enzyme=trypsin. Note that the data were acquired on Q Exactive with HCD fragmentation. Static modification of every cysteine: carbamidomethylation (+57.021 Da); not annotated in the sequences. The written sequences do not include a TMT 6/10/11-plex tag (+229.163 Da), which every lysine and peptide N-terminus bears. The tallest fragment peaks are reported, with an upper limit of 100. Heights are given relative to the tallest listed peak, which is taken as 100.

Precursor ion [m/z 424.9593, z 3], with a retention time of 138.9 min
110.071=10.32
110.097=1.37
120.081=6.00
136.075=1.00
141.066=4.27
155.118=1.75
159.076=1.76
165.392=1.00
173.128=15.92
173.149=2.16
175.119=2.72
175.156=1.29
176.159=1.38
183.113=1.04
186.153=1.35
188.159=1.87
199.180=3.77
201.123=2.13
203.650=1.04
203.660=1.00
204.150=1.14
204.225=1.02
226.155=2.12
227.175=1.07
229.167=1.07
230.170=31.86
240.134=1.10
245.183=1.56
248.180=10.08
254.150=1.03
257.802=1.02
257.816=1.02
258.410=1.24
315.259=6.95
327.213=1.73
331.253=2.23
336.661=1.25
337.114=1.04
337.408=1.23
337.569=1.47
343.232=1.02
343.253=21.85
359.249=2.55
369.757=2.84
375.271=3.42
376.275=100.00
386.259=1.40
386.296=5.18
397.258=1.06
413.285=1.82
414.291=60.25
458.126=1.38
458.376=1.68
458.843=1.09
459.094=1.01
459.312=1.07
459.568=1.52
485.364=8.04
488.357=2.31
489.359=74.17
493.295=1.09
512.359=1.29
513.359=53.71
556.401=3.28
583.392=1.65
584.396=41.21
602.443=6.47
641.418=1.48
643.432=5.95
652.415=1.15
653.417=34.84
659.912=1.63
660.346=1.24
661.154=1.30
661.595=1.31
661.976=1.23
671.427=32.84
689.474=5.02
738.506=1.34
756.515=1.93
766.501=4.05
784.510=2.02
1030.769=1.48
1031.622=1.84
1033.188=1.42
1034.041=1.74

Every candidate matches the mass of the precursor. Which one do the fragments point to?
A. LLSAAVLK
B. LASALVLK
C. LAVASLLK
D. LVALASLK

Chosen: C (LAVASLLK). Totals of matched b and y ions: 5 for A, 6 for B, 11 for C and 6 for D.

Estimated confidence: confident, 99%
Matched peaks: internal AS-H2O = 141.066, internal AS = 159.076, internal SL-CO = 173.128, internal SL-H2O = 183.113, internal LL-CO = 199.180, internal SL = 201.123, internal LL = 227.175, tag ion = 230.170, y2++ = 245.183, a1 = 315.259, b1 = 343.253, y1-NH3 = 359.249, y1 = 376.275, a2 = 386.296, b2 = 414.291, a3 = 485.364, y2 = 489.359, b3 = 513.359, a4 = 556.401, b4 = 584.396, y3 = 602.443, a5 = 643.432, b5-H2O = 653.417, b5 = 671.427, y4 = 689.474, a6 = 756.515, b6-H2O = 766.501, b6 = 784.510